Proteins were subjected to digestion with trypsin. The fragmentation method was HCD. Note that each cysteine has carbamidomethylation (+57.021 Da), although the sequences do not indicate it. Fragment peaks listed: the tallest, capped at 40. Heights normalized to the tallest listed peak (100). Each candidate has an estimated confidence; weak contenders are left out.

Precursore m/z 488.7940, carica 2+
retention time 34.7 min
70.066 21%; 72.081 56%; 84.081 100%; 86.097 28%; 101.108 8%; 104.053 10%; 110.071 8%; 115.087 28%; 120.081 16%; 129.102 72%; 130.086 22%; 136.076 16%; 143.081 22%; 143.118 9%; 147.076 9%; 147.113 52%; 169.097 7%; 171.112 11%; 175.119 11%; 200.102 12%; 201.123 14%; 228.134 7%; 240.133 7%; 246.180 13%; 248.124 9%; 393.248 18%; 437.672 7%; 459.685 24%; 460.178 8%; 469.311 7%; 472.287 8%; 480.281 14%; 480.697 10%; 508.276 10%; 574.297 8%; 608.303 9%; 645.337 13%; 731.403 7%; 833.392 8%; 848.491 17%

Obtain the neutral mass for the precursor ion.
975.573 Da, i.e. (m/z − 1.00728) × 2.

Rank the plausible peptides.
KGVAIN(+0.98)FVK (firm, 99%)

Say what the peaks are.
- imm(K-NH3), 84.081
- y1-H2O, 129.102
- imm(V), 72.081
- y1, 147.113
- imm(L/I), 86.097
- y1-NH3, 130.086
- y3, 393.248
- y8, 848.491
- imm(F), 120.081
- precursor-NH3²⁺, 480.281
- y2, 246.180
- y4, 508.276
- a1, 101.108
- int(GVA), 228.134
- b7, 731.403
- b2-NH3, 169.097
- b5, 469.311

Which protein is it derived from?
Eukaryotic initiation factor 4A-III (EIF4A3, P38919), residues 374 to 382.

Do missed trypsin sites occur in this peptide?
The peptide has 1, after K1.

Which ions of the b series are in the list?
b5 and b7.